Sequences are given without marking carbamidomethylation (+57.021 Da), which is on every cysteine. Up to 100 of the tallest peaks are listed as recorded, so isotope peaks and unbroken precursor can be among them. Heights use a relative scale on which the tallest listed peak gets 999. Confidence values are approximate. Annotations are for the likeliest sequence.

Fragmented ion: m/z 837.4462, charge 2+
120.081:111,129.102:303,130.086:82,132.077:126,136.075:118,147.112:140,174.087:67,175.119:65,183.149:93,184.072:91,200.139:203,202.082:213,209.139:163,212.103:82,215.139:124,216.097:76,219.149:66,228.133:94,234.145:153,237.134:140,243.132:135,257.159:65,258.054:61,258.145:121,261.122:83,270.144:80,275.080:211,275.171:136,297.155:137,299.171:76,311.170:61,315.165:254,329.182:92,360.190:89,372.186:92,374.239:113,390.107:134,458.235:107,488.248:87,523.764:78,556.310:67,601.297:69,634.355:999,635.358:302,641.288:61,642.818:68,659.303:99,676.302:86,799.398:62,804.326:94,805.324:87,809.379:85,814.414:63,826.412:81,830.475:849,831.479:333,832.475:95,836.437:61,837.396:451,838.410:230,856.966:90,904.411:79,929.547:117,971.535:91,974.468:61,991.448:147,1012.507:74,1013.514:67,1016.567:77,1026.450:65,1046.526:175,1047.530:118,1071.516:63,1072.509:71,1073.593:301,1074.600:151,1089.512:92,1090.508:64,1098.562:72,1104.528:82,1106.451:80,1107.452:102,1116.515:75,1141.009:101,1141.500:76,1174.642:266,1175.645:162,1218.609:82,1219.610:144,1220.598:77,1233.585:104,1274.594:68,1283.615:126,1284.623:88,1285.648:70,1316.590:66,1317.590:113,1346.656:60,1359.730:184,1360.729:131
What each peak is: y1 +K at 147.112; y2 +Q at 275.171; y3 +V at 374.239; y5 +PY at 634.355; y7 +PV at 830.475; y8 +V at 929.547; y9 +S at 1016.567; y10 +G at 1073.593; y11 +T at 1174.642; y13 +GQ at 1359.730; b2 +NS at 202.082; b3 +L at 315.165; b4 +G at 372.186; b6 +QT at 601.297; y1-18 at 129.102; y1-17 at 130.086; y2-18 at 257.159; y2-17 at 258.145; b2-18 at 184.072; b3-18 at 297.155; b7-17 at 641.288; b13-17 at 1283.615; a2 at 174.087; internal VQ-28 at 200.139; internal VQ at 228.133; internal PY at 261.122; internal LGQ at 299.171; internal VPY at 360.190; internal PYVQ at 488.248; internal PVPYV at 556.310; immonium Y at 136.075; y5 M+1 at 635.358; y7 M+1 at 831.479; y10 M+1 at 1074.600; y11 M+1 at 1175.645; b13-17 M+1 at 1284.623; y13 M+1 at 1360.729
Peptide candidates: {"NSLGQTGSVPVPYVQK": "99%"}
Formula: C74H120N20O24 | Precursor error: -0.4 ppm | Cleavages seen: 12 of 15 | Protein match: Adapter molecule Crk (100119269, A0A7M7G2D6) | Residues: 149-164 | Organism: Nasonia vitripennis | Neutral mass: 1672.878 Da | Order not shown by the fragments: N1-S2, P10-V11, P12-Y13

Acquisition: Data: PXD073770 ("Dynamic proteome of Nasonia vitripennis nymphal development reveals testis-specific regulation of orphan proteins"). Taxon: Nasonia vitripennis. Cleavage enzyme: trypsin. Spectra from Q Exactive HF.